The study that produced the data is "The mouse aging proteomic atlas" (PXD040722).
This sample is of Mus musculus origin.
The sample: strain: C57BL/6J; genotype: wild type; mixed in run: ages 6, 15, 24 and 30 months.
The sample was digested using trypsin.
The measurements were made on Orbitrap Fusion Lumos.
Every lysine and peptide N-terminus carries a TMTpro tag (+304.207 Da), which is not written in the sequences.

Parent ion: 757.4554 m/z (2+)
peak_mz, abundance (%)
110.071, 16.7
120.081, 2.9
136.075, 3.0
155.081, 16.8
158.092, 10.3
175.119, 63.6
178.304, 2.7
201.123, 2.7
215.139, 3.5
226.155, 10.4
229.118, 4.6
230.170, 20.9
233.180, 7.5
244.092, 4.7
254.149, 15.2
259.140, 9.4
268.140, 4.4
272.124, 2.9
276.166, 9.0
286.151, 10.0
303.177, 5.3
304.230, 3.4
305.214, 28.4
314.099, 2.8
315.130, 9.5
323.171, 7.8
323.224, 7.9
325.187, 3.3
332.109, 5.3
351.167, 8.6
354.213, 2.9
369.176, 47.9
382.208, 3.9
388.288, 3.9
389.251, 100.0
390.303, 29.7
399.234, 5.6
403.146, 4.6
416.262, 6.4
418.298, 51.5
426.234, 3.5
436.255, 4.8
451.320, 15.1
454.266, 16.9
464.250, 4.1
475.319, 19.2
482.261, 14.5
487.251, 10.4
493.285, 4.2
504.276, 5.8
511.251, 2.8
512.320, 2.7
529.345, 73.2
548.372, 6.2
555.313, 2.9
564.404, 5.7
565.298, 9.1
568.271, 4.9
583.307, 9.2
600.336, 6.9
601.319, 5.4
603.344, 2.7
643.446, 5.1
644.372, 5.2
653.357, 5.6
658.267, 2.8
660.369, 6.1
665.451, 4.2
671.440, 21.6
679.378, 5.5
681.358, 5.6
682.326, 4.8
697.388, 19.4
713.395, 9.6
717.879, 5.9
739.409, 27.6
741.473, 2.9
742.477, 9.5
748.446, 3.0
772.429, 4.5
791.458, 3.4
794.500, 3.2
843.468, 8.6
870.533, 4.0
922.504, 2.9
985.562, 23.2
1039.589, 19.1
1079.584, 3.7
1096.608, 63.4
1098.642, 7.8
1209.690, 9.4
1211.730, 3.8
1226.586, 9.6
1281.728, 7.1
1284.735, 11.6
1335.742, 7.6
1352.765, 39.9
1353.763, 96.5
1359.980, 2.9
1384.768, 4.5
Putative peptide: IGPVAQDLLQR
Estimated probability: 0.99
Chemical formula: C61[13C]7H117N17[15N]2O19; From protein: Ribosomal protein S6 kinase alpha-4 (Rps6ka4, Q9Z2B9); Position in protein: 265-275; Species: Mus musculus; Precursor neutral mass: 1512.896 Da; Order taken from the database: P3-V4
Fragment ions: y1-NH3 at 158.092, y1 at 175.119, int GPV at 254.149, y2-NH3 at 286.151, y2 at 303.177, tag ion at 305.214, int AQD at 315.130, int GPVA at 325.187, a1 at 390.303, y3-NH3 at 399.234, y3 at 416.262, b1 at 418.298, b2 at 475.319, int PVAQD at 511.251, y4-NH3 at 512.320, y4 at 529.345, a4 at 643.446, y5 at 644.372, b4 at 671.440, b5 at 742.477, precursor-H2O++ at 748.446, y6 at 772.429, y7 at 843.468, b6 at 870.533, b7 at 985.562, y9 at 1039.589, y10-NH3 at 1079.584, y10 at 1096.608, b8 at 1098.642, b9 at 1211.730